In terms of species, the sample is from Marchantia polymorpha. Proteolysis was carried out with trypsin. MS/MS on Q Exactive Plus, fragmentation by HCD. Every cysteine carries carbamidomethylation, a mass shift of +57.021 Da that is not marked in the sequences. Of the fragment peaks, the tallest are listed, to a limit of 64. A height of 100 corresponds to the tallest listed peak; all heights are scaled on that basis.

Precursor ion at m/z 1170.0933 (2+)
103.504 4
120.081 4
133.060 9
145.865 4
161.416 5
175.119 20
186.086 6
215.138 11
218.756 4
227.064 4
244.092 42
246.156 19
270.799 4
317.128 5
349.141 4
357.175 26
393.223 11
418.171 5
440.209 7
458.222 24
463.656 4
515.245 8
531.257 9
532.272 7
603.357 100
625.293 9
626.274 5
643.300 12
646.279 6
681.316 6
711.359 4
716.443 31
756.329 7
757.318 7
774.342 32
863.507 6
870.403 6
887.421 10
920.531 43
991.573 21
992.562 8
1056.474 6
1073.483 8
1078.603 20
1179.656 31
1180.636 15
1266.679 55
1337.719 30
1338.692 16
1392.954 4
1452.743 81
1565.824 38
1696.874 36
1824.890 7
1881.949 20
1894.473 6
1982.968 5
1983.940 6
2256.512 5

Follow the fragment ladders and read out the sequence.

Taking the precursor at m/z 1170.0933 with its charge of 2+, we get a neutral mass of 2338.172 Da.

y ions: C-terminus first, starting mass water plus a proton (19.018):
y1 175.119: +156.101 = R
y2 246.156: +71.037 = A
y3 393.223: +147.067 = F
y5 603.357: +210.134 = a gap consistent with L/I + P
y6 716.443: +113.086 = L/I
y7 863.507: +147.064 = F
y8 920.531: +57.024 = G
y9 991.573: +71.042 = A
y10 1078.603: +87.030 = S
y11 1179.656: +101.053 = T
y12 1266.679: +87.023 = S
y13 1337.719: +71.040 = A
y14 1452.743: +115.024 = D
y15 1565.824: +113.081 = L/I
y16 1696.874: +131.050 = M
y18 1881.949: +185.075 = a gap consistent with A + N, or G + Q
The gap from the last y ion to the whole peptide (MH+) is 457.23, which corresponds to a gap of unknown composition

b ions, from the N-terminus, starting at a proton (1.007):
b2 244.092: +243.085 = a gap consistent with D + Q, or E + N, or G + W
b3 357.175: +113.083 = L/I
b4 458.222: +101.047 = T
b5 515.245: +57.023 = G
b6 643.300: +128.055 = Q
b7 774.342: +131.042 = M
b8 887.421: +113.079 = L/I
b ion 1073.483: +186.062 = a gap consistent with W, or A + D, or E + G

Sequence with mass gaps: <243.085>LTGQMLDASTSAGFL<210.134>FAR. Read L as L or I.

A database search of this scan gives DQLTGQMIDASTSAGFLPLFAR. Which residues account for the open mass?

- DQ: calculated 243.086, observed 243.085
- PL: calculated 210.137, observed 210.134
The peptide's calculated mass is 2338.163 Da.

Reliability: 99%
Ions assigned: 175.119: y1, 246.156: y2, 393.223: y3, 603.357: y5, 716.443: y6, 863.507: y7, 920.531: y8, 991.573: y9, 1078.603: y10, 1179.656: y11, 1266.679: y12, 1337.719: y13, 1452.743: y14, 1565.824: y15, 1696.874: y16, 1881.949: y18, 1982.968: y19, 244.092: b2, 357.175: b3, 458.222: b4, 515.245: b5, 643.300: b6, 774.342: b7, 887.421: b8, 1073.483: b10, 227.064: b2-NH3, 440.209: b4-H2O, 625.293: b6-H2O, 626.274: b6-NH3, 756.329: b7-H2O, 757.318: b7-NH3, 870.403: b8-NH3, 1056.474: b10-NH3, 186.086: int GQ, 215.138: int LT, 317.128: int GQM, 418.171: int TGQM, 120.081: immonium F